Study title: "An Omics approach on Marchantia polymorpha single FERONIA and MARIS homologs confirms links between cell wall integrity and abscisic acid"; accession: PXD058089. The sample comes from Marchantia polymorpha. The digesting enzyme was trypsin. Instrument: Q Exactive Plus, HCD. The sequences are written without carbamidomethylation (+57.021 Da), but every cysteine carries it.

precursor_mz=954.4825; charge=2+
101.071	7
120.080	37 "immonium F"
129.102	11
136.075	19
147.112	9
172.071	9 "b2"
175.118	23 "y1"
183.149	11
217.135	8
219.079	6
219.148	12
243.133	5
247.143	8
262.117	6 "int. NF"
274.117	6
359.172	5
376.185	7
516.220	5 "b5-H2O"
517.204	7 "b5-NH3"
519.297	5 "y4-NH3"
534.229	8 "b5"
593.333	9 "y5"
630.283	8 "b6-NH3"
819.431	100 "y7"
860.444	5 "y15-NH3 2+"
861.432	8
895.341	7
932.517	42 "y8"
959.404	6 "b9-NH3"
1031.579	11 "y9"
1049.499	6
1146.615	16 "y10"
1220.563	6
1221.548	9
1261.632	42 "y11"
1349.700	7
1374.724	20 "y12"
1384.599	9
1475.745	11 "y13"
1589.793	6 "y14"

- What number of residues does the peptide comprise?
  Its length is 17 residues.

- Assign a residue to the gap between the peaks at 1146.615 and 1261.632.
  The residue mass of aspartate (D) is 115.027, which matches the gap of 115.017.

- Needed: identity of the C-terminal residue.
  R (arginine).

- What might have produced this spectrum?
  GNFNTLDDVLPEGFLTR
Confidence: 0.99

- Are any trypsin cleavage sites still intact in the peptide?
  Missed sites: 0.

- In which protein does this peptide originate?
  Glycosyltransferase (Mp_7g18730, A0AAF6C168), residues 339 to 355.

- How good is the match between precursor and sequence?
  Expected m/z 954.4785; deviation +4.2 ppm.